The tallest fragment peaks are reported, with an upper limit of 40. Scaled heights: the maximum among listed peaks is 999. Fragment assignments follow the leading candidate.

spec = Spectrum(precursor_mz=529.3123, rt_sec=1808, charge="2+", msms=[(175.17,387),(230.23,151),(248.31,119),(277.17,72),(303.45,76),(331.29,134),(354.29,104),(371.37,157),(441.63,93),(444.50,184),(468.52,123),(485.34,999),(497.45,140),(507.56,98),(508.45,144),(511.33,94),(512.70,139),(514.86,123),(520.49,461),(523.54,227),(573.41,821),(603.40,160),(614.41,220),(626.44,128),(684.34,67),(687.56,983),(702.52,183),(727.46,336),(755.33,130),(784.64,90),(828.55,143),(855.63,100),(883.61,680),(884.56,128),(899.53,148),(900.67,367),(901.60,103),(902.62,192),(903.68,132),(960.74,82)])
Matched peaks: 175.17: y1+ +R; 371.37: y3+ +PV; 485.34: y4+ +N; 614.41: y5+ +E; 727.46: y6+ +L; 331.29: b1+ +[TMT6plex]-T; 444.50: b2+ +L; 573.41: b3+ +E; 687.56: b4+ +N; 784.64: b5+ +P; 883.61: b6+ +V; 354.29: y3-NH3+; 303.45: a1+; 855.63: a6+; 520.49: p-H2O++; 884.56: b6+ isotope
Possible sequences:
1. [TMT6plex]-TLENPVR: 99%
PTMs: a TMT 6/10/11-plex tag on the N-terminus; Chemical formula: C43[13C]4H81N12[15N]O14; Calculated monoisotopic mass: 1056.6130 Da; Explained intensity: 64%; Cleavages seen: 6 of 6; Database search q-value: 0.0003; Precursor neutral mass: 1056.610 Da; Order taken from the database: none

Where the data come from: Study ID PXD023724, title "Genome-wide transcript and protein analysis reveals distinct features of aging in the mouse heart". Material from Mus musculus was analysed. Protease used: trypsin. The measurements used Orbitrap Fusion as the mass spectrometer and CID for fragmentation. Low-resolution MS/MS; allow 0.5 m/z on fragment masses.